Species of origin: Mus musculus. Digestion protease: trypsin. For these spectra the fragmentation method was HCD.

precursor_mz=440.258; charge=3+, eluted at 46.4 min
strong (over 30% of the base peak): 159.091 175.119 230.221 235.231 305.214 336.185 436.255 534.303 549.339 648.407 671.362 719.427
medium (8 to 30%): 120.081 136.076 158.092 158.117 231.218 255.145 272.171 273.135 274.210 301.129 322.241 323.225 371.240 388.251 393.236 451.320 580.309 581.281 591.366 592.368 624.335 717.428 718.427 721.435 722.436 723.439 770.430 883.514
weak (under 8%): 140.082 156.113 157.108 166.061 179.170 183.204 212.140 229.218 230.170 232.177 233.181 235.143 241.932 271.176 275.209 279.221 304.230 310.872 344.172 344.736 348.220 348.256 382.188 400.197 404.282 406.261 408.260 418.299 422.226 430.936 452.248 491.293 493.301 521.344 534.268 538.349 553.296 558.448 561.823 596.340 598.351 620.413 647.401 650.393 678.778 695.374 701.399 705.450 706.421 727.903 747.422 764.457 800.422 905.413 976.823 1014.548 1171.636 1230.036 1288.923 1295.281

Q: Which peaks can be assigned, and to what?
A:
y1 175.119
y2 272.171
y3 371.240
y4 534.303
y5 671.362
y5²⁺ 336.185
y6 770.430
y7 883.514
b1 436.255
b2 549.339
b3 648.407
b4²⁺ 393.236
y1-H2O 157.108
y1-NH3 158.092
y2-NH3 255.145
a1 408.260
a2 521.344
a3 620.413
HY-CO internal 273.135
HY internal 301.129
VHY internal 400.197
immonium Y 136.076
intact tag 305.214

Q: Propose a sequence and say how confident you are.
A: [+304.2071]-MLVHYVPR
Estimated probability: 99%

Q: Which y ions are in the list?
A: y1, y2, y3, y4, y5, y6 and y7.

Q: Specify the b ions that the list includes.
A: b1, b2, b3 and b4.